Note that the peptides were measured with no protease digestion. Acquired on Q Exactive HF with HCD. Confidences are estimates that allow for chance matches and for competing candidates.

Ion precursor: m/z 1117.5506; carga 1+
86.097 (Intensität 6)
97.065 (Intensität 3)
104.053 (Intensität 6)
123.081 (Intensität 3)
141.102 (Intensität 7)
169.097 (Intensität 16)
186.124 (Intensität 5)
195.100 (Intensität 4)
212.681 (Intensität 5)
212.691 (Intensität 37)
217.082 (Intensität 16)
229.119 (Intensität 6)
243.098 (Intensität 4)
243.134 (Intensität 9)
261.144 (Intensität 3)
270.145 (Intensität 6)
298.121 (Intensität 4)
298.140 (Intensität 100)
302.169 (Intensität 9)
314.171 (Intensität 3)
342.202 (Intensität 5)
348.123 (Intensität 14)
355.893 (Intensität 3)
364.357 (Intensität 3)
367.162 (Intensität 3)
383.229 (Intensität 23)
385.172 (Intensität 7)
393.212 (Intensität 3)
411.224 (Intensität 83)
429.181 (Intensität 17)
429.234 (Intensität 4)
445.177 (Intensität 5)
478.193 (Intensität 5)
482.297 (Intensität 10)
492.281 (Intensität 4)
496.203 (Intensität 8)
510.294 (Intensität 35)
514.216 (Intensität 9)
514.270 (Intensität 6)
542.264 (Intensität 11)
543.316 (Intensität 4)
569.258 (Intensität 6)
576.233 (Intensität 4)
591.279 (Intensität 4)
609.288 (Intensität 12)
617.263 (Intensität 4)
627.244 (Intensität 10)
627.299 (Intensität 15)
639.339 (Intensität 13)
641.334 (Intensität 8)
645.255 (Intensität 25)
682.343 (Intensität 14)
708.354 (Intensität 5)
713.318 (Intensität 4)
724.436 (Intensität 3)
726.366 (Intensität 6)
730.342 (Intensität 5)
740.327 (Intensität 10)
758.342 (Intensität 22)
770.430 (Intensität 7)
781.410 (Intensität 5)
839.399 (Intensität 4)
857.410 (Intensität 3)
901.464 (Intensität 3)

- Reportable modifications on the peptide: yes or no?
  Nope.

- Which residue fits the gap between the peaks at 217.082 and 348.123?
  A residue mass of 131.040, that of methionine (M), matches the observed gap of 131.041.

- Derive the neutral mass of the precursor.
  Result 1116.543 Da; calc: (m/z − 1.00728) × 1.

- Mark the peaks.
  [(261.144, "y2"), (770.430, "y7"), (901.464, "y8"), (217.082, "b2"), (348.123, "b3"), (445.177, "b4"), (645.255, "b6"), (758.342, "b7"), (857.410, "b8"), (243.134, "y2-H2O"), (342.202, "y3-H2O"), (627.244, "b6-H2O"), (740.327, "b7-H2O"), (839.399, "b8-H2O"), (617.263, "a6"), (730.342, "a7"), (86.097, "imm L/I"), (104.053, "imm M")]

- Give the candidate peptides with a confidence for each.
  SEMPAEIVEL
Confidence in the match: almost certain

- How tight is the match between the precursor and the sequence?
  Against the calculated m/z of 1117.5446, the error is +5.4 ppm.

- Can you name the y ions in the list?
  y2, y7 and y8.